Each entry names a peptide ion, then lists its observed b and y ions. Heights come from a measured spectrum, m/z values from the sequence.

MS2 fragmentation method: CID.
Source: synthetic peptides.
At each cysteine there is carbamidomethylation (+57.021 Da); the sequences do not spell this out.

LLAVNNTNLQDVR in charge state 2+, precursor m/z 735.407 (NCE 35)
227.175 10 b2
274.187 25 y2
298.213 22 b3
389.214 26 y3
397.281 13 b4
423.227 1 y7^2+
480.249 1 y8^2+
511.324 7 b5
517.273 32 y4
537.270 13 y9^2+
586.805 17 y10^2+
622.323 56 y11^2+
625.367 6 b6
630.357 30 y5
678.865 13 y12^2+
726.414 98 b7
744.400 29 y6
840.457 5 b8
845.448 33 y7
953.541 14 b9
959.490 35 y8
1073.533 100 y9
1081.600 13 b10
1172.602 22 y10
1196.627 18 b11
1243.639 17 y11
1295.695 10 b12
1356.723 1 y12

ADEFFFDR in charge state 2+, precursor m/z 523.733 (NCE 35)
175.119 4 y1
187.071 17 b2
290.146 16 y2
292.645 2 y4^2+
316.114 21 b3
366.179 1 y5^2+
430.701 14 y6^2+
437.214 66 y3
463.182 30 b4
488.214 4 y7^2+
584.283 100 y4
610.251 28 b5
731.351 59 y5
757.319 6 b6
860.394 28 y6
872.346 4 b7
975.421 2 y7

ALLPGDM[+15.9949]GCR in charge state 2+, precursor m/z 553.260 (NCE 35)
175.119 1 y1
185.128 5 b2
298.213 11 b3
327.620 1 y5^2+
335.150 1 y2
356.131 1 y6^2+
392.171 1 y3
395.265 1 b4
404.657 100 y7^2+
452.287 1 b5
461.199 24 y8^2+
517.742 1 y9^2+
539.206 2 y4
567.314 1 b6
654.233 1 y5
711.255 1 y6
714.349 1 b7
771.371 1 b8
808.308 50 y7
921.392 2 y8
931.401 1 b9
1034.476 1 y9

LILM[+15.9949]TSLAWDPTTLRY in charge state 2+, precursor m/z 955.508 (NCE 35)
338.182 8 y2
340.259 1 b3
451.266 5 y3
487.295 3 b4
526.264 1 y8^2+
552.314 6 y4
588.343 2 b5
618.325 1 y10^2+
653.362 2 y5
675.375 5 b6
712.364 3 y12^2+
750.414 84 y6
785.882 3 y13^2+
788.459 11 b7
842.424 35 y14^2+
859.496 19 b8
865.441 100 y7
898.966 3 y15^2+
1045.575 25 b9
1051.521 72 y8
1122.558 57 y9
1160.602 30 b10
1235.642 16 y10
1257.655 1 b11
1322.674 11 y11
1358.702 2 b12
1423.722 10 y12
1459.750 3 b13
1570.757 3 y13
1572.834 6 b14
1683.841 1 y14
1728.935 1 b15
1796.925 1 y15

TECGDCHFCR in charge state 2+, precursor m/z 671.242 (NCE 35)
231.098 2 b2
335.150 11 y2
390.157 2 y5^2+
391.128 2 b3
447.671 2 y6^2+
448.150 2 b4
476.182 2 y7^2+
482.218 21 y3
556.197 100 y8^2+
563.177 7 b5
584.186 1 b9^2+
619.277 10 y4
620.718 4 y9^2+
723.207 1 b6
779.308 24 y5
860.266 9 b7
894.335 4 y6
951.356 23 y7
1007.335 9 b8
1111.387 19 y8
1167.365 4 b9

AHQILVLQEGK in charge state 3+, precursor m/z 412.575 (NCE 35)
147.113 2 y1
167.092 1 y3^2+
169.085 1 b3^2+
204.134 5 y2
209.103 3 b2
225.627 1 b4^2+
231.121 3 y4^2+
282.169 52 b5^2+
287.663 55 y5^2+
331.703 83 b6^2+
333.177 15 y3
337.162 55 b3
337.198 55 y6^2+
388.245 71 b7^2+
450.246 46 b4
450.282 46 y8^2+
452.274 14 b8^2+
461.235 64 y4
514.311 1 y9^2+
516.795 10 b9^2+
545.306 2 b10^2+
563.330 61 b5
574.320 100 y5
662.398 39 b6
673.388 71 y6
775.482 2 b7
786.472 1 y7
903.541 1 b8

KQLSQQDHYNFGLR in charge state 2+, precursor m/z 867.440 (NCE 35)
257.161 1 b2
288.203 1 y2
345.224 6 y3
370.245 4 b3
453.733 1 y7^2+
457.277 3 b4
483.244 1 b8^2+
492.293 10 y4
511.246 1 y8^2+
575.275 1 y9^2+
585.336 4 b5
606.336 20 y5
621.797 1 b10^2+
639.305 1 y10^2+
682.821 7 y11^2+
695.331 2 b11^2+
713.394 6 b6
723.842 1 b12^2+
739.363 39 y12^2+
769.399 27 y6
780.384 3 b13^2+
803.392 25 y13^2+
828.421 56 b7
906.458 100 y7
965.480 11 b8
1021.485 23 y8
1128.543 11 b9
1149.544 21 y9
1242.586 7 b10
1277.602 11 y10
1364.634 25 y11
1389.655 6 b11
1446.676 1 b12
1477.718 17 y12
1559.760 6 b13
1605.777 1 y13

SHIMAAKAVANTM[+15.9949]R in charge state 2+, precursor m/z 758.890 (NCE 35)
225.098 21 b2
322.154 5 y2
338.182 54 b3
370.200 5 b7^2+
405.718 1 b8^2+
423.202 13 y3
455.252 6 b9^2+
469.223 27 b4
489.263 6 y9^2+
490.771 8 b10^2+
537.245 32 y4
540.260 42 b5
547.792 6 b11^2+
590.302 7 y11^2+
598.316 6 b12^2+
608.282 42 y5
611.297 75 b6
646.844 43 y12^2+
707.350 46 y6
715.374 46 y13^2+
739.392 42 b7
778.388 100 y7
810.429 30 b8
906.483 61 y8
909.497 38 b9
977.520 63 y9
980.535 33 b10
1048.557 50 y10
1094.578 20 b11
1179.597 45 y11
1195.625 4 b12
1292.681 13 y12

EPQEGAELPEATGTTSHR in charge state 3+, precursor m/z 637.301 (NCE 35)
200.109 1 y3^2+
227.103 1 b2
312.178 1 y2
329.667 1 y6^2+
355.161 1 b3
380.191 1 y7^2+
399.210 1 y3
415.709 1 y8^2+
480.231 1 y9^2+
484.204 1 b4
500.258 1 y4
528.757 17 y10^2+
541.225 1 b5
585.299 15 y11^2+
601.305 1 y5
612.262 1 b6
649.820 46 y12^2+
658.327 2 y6
685.339 14 y13^2+
713.850 100 y14^2+
741.305 1 b7
759.374 1 y7
778.371 30 y15^2+
830.411 1 y8
842.400 6 y16^2+
854.389 1 b8
868.392 1 b17^2+
959.454 1 y9
1056.507 1 y10
1080.484 1 b10
1151.521 1 b11
1252.569 1 b12

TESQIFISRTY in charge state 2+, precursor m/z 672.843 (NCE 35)
231.098 12 b2
283.129 30 y2
318.130 3 b3
320.177 1 y5^2+
439.230 27 y3
446.188 9 b4
450.253 1 y7^2+
514.282 3 y8^2+
526.262 90 y4
531.783 28 b9^2+
557.798 10 y9^2+
559.272 42 b5
582.306 62 b10^2+
622.320 1 y10^2+
639.346 41 y5
706.341 16 b6
786.414 100 y6
819.425 29 b7
899.499 25 y7
906.457 11 b8
1027.557 7 y8
1062.558 51 b9
1114.589 27 y9
1163.605 6 b10
1243.632 1 y10

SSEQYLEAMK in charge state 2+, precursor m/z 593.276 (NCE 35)
175.071 7 b2
278.153 23 y2
304.114 13 b3
349.190 67 y3
377.694 2 y6^2+
432.173 27 b4
441.723 8 y7^2+
478.233 100 y4
506.244 60 y8^2+
549.760 40 y9^2+
708.320 35 b6
754.380 91 y6
837.362 23 b7
882.439 65 y7
908.400 13 b8
1011.482 42 y8
1039.440 74 b9

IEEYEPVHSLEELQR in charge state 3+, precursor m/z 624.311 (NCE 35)
175.119 1 y1
208.634 1 y3^2+
243.134 12 b2
273.156 1 y4^2+
303.178 1 y2
337.677 1 y5^2+
372.177 3 b3
394.219 1 y6^2+
416.262 1 y3
499.235 1 b8^2+
506.265 2 y8^2+
535.240 1 b4
542.751 1 b9^2+
545.304 1 y4
555.799 1 y9^2+
599.293 1 b10^2+
604.325 9 y10^2+
663.814 1 b11^2+
664.282 2 b5
668.846 6 y11^2+
674.347 2 y5
728.336 1 b12^2+
750.378 24 y12^2+
761.335 1 b6
784.878 1 b13^2+
787.431 1 y6
814.899 100 y13^2+
848.907 1 b14^2+
860.404 1 b7
874.463 2 y7
879.421 20 y14^2+
997.463 1 b8
1011.522 1 y8
1084.495 1 b9
1110.590 1 y9
1197.579 1 b10
1207.643 1 y10
1326.621 1 b11
1455.664 1 b12

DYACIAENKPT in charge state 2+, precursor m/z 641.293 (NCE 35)
217.118 46 y2
279.098 11 b2
330.172 1 y6^2+
345.213 16 y3
350.135 11 b3
386.714 1 y7^2+
459.256 19 y4
466.729 5 y8^2+
502.247 14 y9^2+
510.165 17 b4
533.237 8 b9^2+
581.763 14 b10^2+
583.779 5 y10^2+
588.299 35 y5
623.249 61 b5
659.336 62 y6
694.286 32 b6
772.420 24 y7
823.329 23 b7
932.451 23 y8
937.372 21 b8
1003.488 15 y9
1065.467 100 b9
1162.520 1 b10
1166.551 1 y10

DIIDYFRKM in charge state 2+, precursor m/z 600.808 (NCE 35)
229.118 28 b2
278.153 4 y2
291.165 1 y4^2+
342.202 8 b3
372.697 14 y5^2+
430.210 12 y6^2+
434.254 9 y3
457.229 11 b4
462.235 1 b7^2+
486.752 100 y7^2+
526.282 1 b8^2+
543.294 34 y8^2+
581.323 27 y4
620.293 3 b5
744.386 53 y5
767.361 1 b6
859.413 74 y6
923.462 8 b7
972.497 30 y7
1051.557 4 b8
1085.581 1 y8